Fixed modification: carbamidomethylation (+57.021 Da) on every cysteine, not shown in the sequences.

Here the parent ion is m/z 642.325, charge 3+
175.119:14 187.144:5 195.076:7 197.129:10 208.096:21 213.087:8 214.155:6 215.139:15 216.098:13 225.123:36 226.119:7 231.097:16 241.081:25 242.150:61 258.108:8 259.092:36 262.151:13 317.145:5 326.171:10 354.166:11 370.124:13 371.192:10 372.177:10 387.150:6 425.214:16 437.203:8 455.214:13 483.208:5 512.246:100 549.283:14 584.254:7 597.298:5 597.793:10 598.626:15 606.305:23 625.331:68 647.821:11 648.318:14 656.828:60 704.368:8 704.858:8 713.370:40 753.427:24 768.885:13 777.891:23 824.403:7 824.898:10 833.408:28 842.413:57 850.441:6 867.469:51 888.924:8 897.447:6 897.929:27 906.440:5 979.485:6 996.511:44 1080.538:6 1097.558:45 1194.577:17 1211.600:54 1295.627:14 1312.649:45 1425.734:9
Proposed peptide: LQEELTNTENKISYSR (firm, 99%)
Monoisotopic mass: 1923.9538 Da; Cleavages seen: 15 of 15; Protein match: LemA family protein (lemA, Q93D94); Protein positions: 119-134; Species: Streptococcus mutans
Fragment matches: [(175.119, "y1"), (187.144, "int. LT-CO"), (197.129, "int. LT-H2O"), (213.087, "int. TE-H2O"), (214.155, "a2"), (215.139, "int. LT"), (216.098, "int. TN"), (225.123, "b2-NH3"), (231.097, "int. TE"), (241.081, "int. EE-H2O"), (242.150, "b2"), (258.108, "int. QE"), (259.092, "int. EE"), (262.151, "y2"), (317.145, "int. TNT"), (354.166, "b3-NH3"), (371.192, "b3"), (372.177, "int. EEL"), (387.150, "int. QEE"), (425.214, "y3"), (483.208, "b4-NH3"), (512.246, "y4"), (549.283, "y9++"), (597.298, "y10-H2O++"), (597.793, "y10-NH3++"), (606.305, "y10++"), (625.331, "y5"), (647.821, "y11-H2O++"), (648.318, "y11-NH3++"), (656.828, "y11++"), (704.368, "y12-H2O++"), (704.858, "y12-NH3++"), (713.370, "y12++"), (753.427, "y6"), (768.885, "y13-H2O++"), (777.891, "y13++"), (833.408, "y14-H2O++"), (842.413, "y14++"), (850.441, "y7-NH3"), (867.469, "y7"), (897.929, "y15-NH3++"), (906.440, "y15++"), (979.485, "y8-NH3"), (996.511, "y8"), (1080.538, "y9-NH3"), (1097.558, "y9"), (1194.577, "y10-NH3"), (1211.600, "y10"), (1295.627, "y11-NH3"), (1312.649, "y11"), (1425.734, "y12")]

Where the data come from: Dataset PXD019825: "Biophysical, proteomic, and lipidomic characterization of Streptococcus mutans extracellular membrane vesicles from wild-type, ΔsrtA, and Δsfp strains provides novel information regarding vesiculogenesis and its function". organism=Streptococcus mutans serotype C. Sample details: material: cytoplasmic membrane; medium: Terleckyj defined medium; genotype: sfp deletion. The enzyme used for digestion was trypsin. The measurements were made on Q Exactive HF.